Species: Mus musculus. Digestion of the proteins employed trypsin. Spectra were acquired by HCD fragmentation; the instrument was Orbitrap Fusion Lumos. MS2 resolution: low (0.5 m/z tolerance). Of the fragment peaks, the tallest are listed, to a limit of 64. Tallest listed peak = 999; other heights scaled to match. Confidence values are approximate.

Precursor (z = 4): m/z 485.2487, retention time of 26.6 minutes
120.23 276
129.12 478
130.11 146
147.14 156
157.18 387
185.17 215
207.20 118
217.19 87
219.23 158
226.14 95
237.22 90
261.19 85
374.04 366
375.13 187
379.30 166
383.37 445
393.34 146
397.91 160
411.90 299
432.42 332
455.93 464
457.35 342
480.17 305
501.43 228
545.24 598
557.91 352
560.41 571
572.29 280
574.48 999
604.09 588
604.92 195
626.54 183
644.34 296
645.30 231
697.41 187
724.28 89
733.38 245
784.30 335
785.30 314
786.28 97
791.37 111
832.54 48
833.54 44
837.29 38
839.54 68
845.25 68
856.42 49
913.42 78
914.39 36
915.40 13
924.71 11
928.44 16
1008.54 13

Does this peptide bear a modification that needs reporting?
No modification to report.

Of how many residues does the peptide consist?
Number of residues: 18.

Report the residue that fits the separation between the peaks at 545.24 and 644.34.
It works out to 99.10, which fits valine (V) (residue mass 99.07).

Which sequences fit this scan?
GATDRHFAGPHFVAVNNK
Reliability: confident

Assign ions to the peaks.
574.48 (b(11)++) | 545.24 (y(5)+) | 604.09 (y(16)+++) | 129.12 (b(2)+) | 383.37 (b(11)+++) | 457.35 (b(9)++) | 432.42 (b(12)+++) | 480.17 (y(13)+++) | 644.34 (y(6)+) | 697.41 (b(13)++) | 375.13 (y(3)+) | 147.14 (y(1)+) | 393.34 (b(7)++) | 791.37 (y(7)+) | 724.28 (b(14)-NH3++ or b(14)-H2O++) | 261.19 (y(2)+) | 913.42 (b(9)+) | 839.54 (b(16)++) | 856.42 (b(8)+) | 914.39 (b(9)+ iso1) | 928.44 (y(8)+)

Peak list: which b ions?
b2, b7, b8, b9, b11, b12, b13 and b16.

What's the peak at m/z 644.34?
At m/z 644.34 the ion is y(6)+, which denotes the last 6 residues (VAVNNK), charge 1+.

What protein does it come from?
Tripartite motif-containing protein 3 (Trim3, Q9R1R2), residues 616 to 633.